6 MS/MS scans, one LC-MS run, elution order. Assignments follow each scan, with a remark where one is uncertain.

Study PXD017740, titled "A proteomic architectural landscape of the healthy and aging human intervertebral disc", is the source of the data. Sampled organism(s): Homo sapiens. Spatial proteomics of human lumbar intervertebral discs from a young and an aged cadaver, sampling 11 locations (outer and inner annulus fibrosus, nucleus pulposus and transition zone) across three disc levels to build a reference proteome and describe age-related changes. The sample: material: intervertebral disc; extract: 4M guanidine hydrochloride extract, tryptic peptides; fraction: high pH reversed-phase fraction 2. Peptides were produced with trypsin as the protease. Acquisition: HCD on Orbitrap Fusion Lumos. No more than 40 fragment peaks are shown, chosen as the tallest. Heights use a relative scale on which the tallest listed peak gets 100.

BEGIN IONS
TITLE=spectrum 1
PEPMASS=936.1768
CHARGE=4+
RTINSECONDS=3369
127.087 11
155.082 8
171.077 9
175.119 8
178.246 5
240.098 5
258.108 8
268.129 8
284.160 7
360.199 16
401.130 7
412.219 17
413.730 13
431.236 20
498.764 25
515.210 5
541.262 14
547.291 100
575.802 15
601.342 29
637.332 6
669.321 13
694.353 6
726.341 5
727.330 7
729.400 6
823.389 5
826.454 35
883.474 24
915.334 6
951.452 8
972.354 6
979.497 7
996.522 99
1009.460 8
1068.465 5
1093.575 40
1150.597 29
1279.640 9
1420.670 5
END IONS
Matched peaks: y1 (175.119); y3 (360.199); y4 (431.236); y6 (601.342); y7 (729.400); y8 (826.454); y8++ (413.730); y9 (883.474); y10 (996.522); y10++ (498.764); y11 (1093.575); y11++ (547.291); y12 (1150.597); y12++ (575.802); y13 (1279.640); b3 (258.108); b6 (541.262); b7 (669.321); b8 (726.341); b9 (823.389); b11 (951.452); y10-NH3 (979.497); b3-H2O (240.098); internal-GP-CO (127.087); internal-GP (155.082); internal-P[+15.9949]G (171.077); internal-GPP[+15.9949] (268.129); internal-P[+15.9949]GL (284.160); internal-P[+15.9949]GDD (401.130); internal-P[+15.9949]GLQ (412.219); internal-P[+15.9949]SGAEG (515.210)
Candidate: AGEP[+15.9949]GLQGPAGP[+15.9949]P[+15.9949]GEKGEP[+15.9949]GDDGP[+15.9949]SGAEGPP[+15.9949]GPQGLAGQR (0.35) or anything else (0.65)

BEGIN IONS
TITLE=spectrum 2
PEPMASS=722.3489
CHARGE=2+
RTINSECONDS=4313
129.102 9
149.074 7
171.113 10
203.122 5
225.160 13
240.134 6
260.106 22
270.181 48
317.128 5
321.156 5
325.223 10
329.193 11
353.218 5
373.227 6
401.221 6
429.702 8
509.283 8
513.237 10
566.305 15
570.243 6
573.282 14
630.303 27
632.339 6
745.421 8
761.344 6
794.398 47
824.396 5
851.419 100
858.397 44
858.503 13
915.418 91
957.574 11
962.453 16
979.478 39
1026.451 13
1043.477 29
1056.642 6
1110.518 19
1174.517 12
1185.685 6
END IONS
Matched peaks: y3 (329.193); y5 (573.282); y6 (630.303); y7 (761.344); y8 (858.397); y8++ (429.702); y9 (915.418); y10 (1043.477); y11 (1174.517); b2 (171.113); b3 (270.181); b4 (401.221); y5-CH4SO (509.283); y6-CH4SO (566.305); y8-CH4SO (794.398); y9-CH4SO (851.419); y10-CH4SO (979.478); y10-NH3 (1026.451); y11-CH4SO (1110.518); a4 (373.227); internal-MQ (260.106); internal-MQG (317.128)
Candidate: LGVMQGPMGPM[+15.9949]GPR (0.75) or LGVMQGPMGP[+15.9949]MGPR (0.20)
These differ only in where the modification sits.

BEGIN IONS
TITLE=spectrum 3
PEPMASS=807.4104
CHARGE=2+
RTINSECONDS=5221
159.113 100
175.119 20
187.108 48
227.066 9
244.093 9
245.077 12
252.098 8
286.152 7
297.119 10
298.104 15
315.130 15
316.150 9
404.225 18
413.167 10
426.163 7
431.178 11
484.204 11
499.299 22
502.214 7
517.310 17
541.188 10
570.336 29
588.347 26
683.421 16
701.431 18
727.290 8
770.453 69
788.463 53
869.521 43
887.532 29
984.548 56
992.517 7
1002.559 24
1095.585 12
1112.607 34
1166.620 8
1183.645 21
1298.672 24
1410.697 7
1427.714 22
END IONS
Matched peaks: y1 (175.119); y3 (404.225); y4 (517.310); y5 (588.347); y6 (701.431); y7 (788.463); y8 (887.532); y9 (984.548); y10 (1112.607); y11 (1183.645); y12 (1298.672); y13 (1427.714); b2 (187.108); b3 (316.150); b4 (431.178); b5 (502.214); b7 (727.290); y2-NH3 (286.152); y4-H2O (499.299); y5-H2O (570.336); y6-H2O (683.421); y7-H2O (770.453); y8-H2O (869.521); y10-NH3 (1095.585); y11-NH3 (1166.620); y13-NH3 (1410.697); b4-H2O (413.167); b5-H2O (484.204); a2 (159.113); internal-ED-H2O (227.066); internal-ED (245.077); internal-AQD[-18.0106] (297.119); internal-DAQ (315.130)
Candidate: SVEDAQD[-18.0106]VSLALTQR (0.45) or SVEDAQDVS[-18.0106]LALTQR (0.40) or anything else (0.15)
These differ only in where the modification sits.

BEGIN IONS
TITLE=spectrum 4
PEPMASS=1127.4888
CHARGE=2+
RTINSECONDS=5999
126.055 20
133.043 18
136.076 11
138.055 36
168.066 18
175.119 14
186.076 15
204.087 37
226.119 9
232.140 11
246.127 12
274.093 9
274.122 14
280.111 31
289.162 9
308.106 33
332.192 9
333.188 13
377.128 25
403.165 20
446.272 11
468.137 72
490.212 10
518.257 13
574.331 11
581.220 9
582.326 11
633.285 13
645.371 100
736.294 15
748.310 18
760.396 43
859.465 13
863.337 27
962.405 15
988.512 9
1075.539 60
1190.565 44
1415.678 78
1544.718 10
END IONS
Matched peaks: y1 (175.119); y2 (232.140); y3 (333.188); y4 (446.272); y5 (574.331); y6 (645.371); y7 (760.396); y8 (859.465); y9 (988.512); y10 (1075.539); y11 (1190.565); y13 (1415.678); y14 (1544.718); b2 (308.106); b3 (468.137); b4 (581.220); a1 (133.043); a2 (280.111); internal-PQ (226.119); internal-C[+57.0215]L-CO (246.127); internal-C[+57.0215]L (274.122); internal-C[+57.0215]LE (403.165)
Candidate: C[+57.0215]FC[+57.0215]LEEPQN[+0.9840]SEVDAQLTGR (0.98)
Elemental formula: C92H144N26O36S2; Bond coverage: 16 of 18; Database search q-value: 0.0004

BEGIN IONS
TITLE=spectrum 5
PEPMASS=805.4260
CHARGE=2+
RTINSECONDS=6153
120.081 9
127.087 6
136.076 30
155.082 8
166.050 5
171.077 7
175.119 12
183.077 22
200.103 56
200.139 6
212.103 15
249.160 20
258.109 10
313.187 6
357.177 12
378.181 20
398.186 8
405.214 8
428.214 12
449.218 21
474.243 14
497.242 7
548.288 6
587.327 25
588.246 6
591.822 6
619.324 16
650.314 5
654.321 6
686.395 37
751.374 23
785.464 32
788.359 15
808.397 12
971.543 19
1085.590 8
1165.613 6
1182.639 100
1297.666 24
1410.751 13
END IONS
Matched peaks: y1 (175.119); y4 (474.243); y5 (587.327); y6 (686.395); y7 (785.464); y8 (971.543); y9 (1085.590); y10 (1182.639); y10++ (591.822); y11 (1297.666); y12 (1410.751); b2 (200.103); b3 (313.187); b4 (428.214); y10-NH3 (1165.613); b2-NH3 (183.077); internal-PN (212.103); internal-QID (357.177); internal-PNW (398.186)
Candidate: AQIDPNWVVLNQGR (0.99)
Elemental formula: C71H112N22O21; Bond coverage: 10 of 13; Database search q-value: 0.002

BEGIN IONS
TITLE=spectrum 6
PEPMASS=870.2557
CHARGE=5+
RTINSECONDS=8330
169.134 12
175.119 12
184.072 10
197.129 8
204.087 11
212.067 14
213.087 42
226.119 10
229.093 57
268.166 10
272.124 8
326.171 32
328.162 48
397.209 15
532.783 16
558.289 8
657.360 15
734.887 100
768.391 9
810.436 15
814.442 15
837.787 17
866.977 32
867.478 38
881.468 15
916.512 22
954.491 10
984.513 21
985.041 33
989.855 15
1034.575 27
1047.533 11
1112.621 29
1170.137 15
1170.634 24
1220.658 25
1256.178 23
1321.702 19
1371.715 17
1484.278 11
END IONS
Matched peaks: y1 (175.119); y9++ (532.783); y14++ (810.436); y15++ (866.977); y16++ (916.512); y17++ (985.041); y18++ (1034.575); y20++ (1112.621); y21++ (1170.137); y22++ (1220.658); y23++ (1256.178); y23+++ (837.787); y24++ (1321.702); y24+++ (881.468); y27++ (1484.278); y27+++ (989.855); b2 (229.093); b3 (328.162); b9 (984.513); y9-NH3 (1047.533); b2-NH3 (212.067); internal-PV-CO (169.134); internal-PV (197.129); internal-PD (213.087); internal-QP (226.119); internal-PVA (268.166); internal-N[+0.9840]GV (272.124); internal-EPV (326.171); internal-EPVA (397.209); y15++ 13C (867.478); y21++ 13C (1170.634)
Candidate: NNVVSVNKEPVAEPDIMATN[+0.9840]GVVHVITNVLQPPANRPQER (0.90)
Elemental formula: C187H308N56O61S; Bond coverage: 16 of 39; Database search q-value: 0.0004